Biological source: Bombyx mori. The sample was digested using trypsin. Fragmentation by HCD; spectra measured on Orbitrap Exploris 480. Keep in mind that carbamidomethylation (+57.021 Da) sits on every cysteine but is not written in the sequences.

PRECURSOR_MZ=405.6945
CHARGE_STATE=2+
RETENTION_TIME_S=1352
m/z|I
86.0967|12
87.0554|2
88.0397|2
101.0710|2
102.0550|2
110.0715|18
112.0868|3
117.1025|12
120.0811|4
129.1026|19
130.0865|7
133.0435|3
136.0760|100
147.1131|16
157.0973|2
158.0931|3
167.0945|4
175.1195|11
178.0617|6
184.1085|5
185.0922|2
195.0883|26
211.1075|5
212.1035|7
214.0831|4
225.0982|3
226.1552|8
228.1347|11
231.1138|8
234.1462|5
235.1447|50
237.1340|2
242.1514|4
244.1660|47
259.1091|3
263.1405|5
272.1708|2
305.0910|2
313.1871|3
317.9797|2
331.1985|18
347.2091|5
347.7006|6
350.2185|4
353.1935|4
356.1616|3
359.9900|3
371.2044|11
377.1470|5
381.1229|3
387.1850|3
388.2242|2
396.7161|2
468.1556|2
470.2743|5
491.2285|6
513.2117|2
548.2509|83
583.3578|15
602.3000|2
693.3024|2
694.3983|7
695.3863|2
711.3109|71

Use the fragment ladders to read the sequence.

A neutral mass of 809.374 Da follows from the precursor at m/z 405.6945 with charge 2+.

y series (read from the C-terminus; start 19.018, water plus a proton):
y1 147.1131: +128.0953 = K
y2 244.1660: +97.0529 = P
y3 331.1985: +87.0325 = S
y4 491.2285: +160.0300 = C(+57.02)
y5 548.2509: +57.0224 = G
y6 711.3109: +163.0600 = Y
Last y -> MH+ (whole peptide): 99.07 = V

The peptide assignment is VYGCSPK, for which the calculated mass is 809.374 Da.

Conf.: very high
Assigned peaks: 147.1131 -> y1 | 244.1660 -> y2 | 331.1985 -> y3 | 491.2285 -> y4 | 548.2509 -> y5 | 711.3109 -> y6 | 356.1616 -> y6++ | 263.1405 -> b2 | 129.1026 -> y1-H2O | 130.0865 -> y1-NH3 | 226.1552 -> y2-H2O | 313.1871 -> y3-H2O | 693.3024 -> y6-H2O | 235.1447 -> a2 | 157.0973 -> internal SP-CO | 185.0922 -> internal SP | 305.0910 -> internal GCS | 381.1229 -> internal YGC | 468.1556 -> internal YGCS | 133.0435 -> imm. C(cam) | 136.0760 -> imm. Y